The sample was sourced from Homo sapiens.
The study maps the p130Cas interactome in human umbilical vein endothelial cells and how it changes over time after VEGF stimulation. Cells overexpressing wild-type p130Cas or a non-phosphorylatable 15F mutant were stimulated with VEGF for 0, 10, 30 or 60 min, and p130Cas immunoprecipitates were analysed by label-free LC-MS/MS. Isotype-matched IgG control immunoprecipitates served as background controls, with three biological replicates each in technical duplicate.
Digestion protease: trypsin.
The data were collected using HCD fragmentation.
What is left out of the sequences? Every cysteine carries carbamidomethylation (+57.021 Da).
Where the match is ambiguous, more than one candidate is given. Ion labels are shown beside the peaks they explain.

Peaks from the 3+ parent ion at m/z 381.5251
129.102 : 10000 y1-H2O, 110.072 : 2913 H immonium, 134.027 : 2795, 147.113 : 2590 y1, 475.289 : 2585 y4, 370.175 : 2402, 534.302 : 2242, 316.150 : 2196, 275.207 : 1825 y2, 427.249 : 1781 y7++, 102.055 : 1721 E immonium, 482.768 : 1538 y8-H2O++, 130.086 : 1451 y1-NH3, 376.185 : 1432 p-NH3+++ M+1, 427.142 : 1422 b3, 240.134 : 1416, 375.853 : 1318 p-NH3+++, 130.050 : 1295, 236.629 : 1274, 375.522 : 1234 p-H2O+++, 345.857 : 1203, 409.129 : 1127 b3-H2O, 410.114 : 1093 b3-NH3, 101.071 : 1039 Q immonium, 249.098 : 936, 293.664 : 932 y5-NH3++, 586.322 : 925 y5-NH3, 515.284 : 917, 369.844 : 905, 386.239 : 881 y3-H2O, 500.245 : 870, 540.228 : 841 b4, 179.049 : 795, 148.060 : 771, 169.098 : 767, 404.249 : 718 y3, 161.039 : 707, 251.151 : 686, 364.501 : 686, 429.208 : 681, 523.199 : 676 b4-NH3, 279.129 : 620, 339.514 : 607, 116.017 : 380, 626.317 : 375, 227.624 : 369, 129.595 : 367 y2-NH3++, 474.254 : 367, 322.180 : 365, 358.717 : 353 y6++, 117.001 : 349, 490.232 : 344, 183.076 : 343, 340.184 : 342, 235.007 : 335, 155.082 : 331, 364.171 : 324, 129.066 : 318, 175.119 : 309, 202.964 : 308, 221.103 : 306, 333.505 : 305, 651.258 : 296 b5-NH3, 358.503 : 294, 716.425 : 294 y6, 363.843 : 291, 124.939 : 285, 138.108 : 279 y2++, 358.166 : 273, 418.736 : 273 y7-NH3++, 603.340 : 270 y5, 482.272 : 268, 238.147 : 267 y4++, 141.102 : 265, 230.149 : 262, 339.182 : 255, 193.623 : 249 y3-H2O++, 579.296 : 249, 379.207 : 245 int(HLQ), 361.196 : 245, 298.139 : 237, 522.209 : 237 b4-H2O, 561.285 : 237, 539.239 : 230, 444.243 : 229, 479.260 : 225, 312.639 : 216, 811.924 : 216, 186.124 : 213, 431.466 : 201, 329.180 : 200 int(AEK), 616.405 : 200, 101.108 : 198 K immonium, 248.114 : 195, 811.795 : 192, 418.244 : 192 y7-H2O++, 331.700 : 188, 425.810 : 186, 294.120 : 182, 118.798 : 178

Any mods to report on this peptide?
Yes. What should be reported: deamidation on Q2.

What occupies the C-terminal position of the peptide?
K (lysine).

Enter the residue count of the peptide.
The peptide is 9 residues long.

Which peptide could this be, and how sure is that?
CQ(+0.98)HLQAEKK 0.99

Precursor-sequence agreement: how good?
The theoretical m/z is 381.5256, which gives an error of -1.3 ppm.

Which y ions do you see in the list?
y1, y2, y3, y4, y5, y6 and y7.

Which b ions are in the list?
b3 and b4.

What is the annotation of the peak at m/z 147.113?
For m/z 147.113, the assignment is y1: the last residue (K), charge 1+.